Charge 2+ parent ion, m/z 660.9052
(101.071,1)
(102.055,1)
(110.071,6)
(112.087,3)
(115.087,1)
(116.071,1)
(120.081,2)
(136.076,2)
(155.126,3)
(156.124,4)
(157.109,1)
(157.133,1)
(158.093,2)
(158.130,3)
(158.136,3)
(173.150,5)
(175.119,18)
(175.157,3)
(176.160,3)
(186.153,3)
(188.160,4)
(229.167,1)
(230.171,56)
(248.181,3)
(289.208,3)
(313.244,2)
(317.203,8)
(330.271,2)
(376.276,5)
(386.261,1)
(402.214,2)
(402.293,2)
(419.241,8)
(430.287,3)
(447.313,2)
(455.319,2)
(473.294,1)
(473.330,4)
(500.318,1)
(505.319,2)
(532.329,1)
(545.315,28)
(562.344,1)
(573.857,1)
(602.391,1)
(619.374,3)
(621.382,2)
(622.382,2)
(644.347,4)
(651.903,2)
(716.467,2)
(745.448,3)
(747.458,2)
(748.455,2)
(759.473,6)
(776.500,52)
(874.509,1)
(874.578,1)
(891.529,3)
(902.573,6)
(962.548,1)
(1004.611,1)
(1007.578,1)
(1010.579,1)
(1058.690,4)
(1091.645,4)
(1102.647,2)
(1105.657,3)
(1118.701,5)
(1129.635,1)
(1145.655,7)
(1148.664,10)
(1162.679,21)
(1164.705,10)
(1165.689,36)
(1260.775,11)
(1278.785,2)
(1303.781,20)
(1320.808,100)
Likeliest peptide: [TMT6plex]-SIDK[TMT6plex]PFR, 0.98
Mods: a TMT 6/10/11-plex tag on the N-terminus and a TMT 6/10/11-plex tag on K4; Molecular formula: C55[13C]8H103N13[15N]2O15; Precursor error: -0.7 ppm; Bond coverage: 6 of 6; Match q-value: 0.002
Identified fragments: imm R-NH3 = 112.087 | imm F = 120.081 | y1-H2O = 157.109 | y1-NH3 = 158.093 | y1 = 175.119 | intact tag = 230.171 | a1 = 289.208 | b1 = 317.203 | y3-NH3 = 402.214 | a2 = 402.293 | y3 = 419.241 | b2 = 430.287 | b5++ = 500.318 | b3 = 545.315 | b6++ = 573.857 | int. K[TMT6plex]PF = 602.391 | parent-H2O++ = 651.903 | y4-NH3 = 759.473 | y4 = 776.500 | y5-NH3 = 874.509 | a4 = 874.578 | y5 = 891.529 | b4 = 902.573 | y6 = 1004.611 | parent = 1320.808

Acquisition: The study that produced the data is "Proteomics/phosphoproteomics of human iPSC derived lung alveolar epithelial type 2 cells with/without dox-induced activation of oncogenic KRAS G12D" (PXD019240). The biological material was derived from Homo sapiens. Conditions of this sample: strain: iPSC line with NKX2-1 GFP and SFTPC tdTomato reporters; material: iPSC-derived alveolar epithelial type 2 cells; genotype: doxycycline-inducible KRAS G12D in AAVS1; extract: whole proteome; tmt mix: doxycycline vs vehicle. The peptides result from digestion with trypsin. Data acquired on Q Exactive HF-X. Fragment peaks have been charge-reduced to 1+ wherever their charge could be determined.